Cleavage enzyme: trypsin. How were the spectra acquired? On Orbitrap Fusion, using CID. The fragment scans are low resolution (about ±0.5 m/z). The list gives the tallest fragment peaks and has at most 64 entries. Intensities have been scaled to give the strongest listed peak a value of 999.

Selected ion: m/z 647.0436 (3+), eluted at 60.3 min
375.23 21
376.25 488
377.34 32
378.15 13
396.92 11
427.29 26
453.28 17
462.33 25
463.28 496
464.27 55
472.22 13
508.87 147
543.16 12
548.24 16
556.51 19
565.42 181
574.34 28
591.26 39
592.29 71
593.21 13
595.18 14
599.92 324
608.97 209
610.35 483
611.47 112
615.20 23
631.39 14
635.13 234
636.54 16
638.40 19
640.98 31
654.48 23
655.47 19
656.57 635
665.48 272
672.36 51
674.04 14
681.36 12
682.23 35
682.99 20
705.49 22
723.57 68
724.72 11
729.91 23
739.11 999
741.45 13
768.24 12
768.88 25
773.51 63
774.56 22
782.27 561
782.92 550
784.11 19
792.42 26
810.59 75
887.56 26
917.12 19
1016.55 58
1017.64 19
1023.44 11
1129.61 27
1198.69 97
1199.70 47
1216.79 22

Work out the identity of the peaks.
739.11: b11++
656.57: b10-H2O++
782.27: b12++
463.28: y2+
376.25: y1+
610.35: y3+
599.92: b9-H2O++
665.48: b10++
608.97: b9++
565.42: b8++
508.87: b7++
611.47: y3+ 13C
1198.69: b9-H2O+
810.59: y5+
592.29: y3-H2O+
723.57: y4+
1016.55: b7+
464.27: y2+ 13C
672.36: b4+
1199.70: b9-H2O+ 13C
377.34: y1+ 13C
1129.61: b8+
887.56: b6+
792.42: y5-H2O+
462.33: y6++
654.48: b4-H2O+
729.91: b11-H2O++
705.49: y4-H2O+
1216.79: b9+
1017.64: b7+ 13C
593.21: y3-H2O+ 13C
724.72: y4+ 13C

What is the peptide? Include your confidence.
(+229.16)-LESITNELSLFSK(+229.16)
Certainty: confident